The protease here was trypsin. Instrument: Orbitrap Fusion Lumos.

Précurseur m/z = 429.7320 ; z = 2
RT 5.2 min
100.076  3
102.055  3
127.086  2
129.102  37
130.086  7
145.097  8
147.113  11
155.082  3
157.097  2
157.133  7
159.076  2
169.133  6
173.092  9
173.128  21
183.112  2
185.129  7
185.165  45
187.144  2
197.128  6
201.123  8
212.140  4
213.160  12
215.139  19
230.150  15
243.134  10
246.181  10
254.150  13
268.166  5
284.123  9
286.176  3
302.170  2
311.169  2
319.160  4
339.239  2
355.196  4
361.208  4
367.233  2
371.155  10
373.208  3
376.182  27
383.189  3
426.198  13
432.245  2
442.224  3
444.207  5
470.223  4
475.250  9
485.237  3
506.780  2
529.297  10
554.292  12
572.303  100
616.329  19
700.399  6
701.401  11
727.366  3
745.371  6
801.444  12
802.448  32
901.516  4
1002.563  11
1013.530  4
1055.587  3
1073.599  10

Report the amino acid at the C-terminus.
Lysine, written K.

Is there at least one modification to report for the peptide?
No, none to report.

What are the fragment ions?
E immonium 102.055
y1-H2O+ 129.102
y1-NH3+ 130.086
y1+ 147.113
a2+ 215.139
b2+ 243.134
y2+ 246.181
a3+ 302.170
y3+ 361.208
y4+ 432.245
y5+ 529.297
y6+ 616.329
y7-H2O+ 727.366
y7+ 745.371

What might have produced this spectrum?
LESPADVK (confidence 0.99)

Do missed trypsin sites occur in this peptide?
None present.

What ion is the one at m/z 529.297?
You are looking at y5+ at m/z 529.297, which corresponds to the last 5 residues (PADVK), charge 1+.

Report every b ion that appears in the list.
b2.

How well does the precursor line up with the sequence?
The theoretical value, m/z 429.7320, yields a relative error of 0.0 ppm.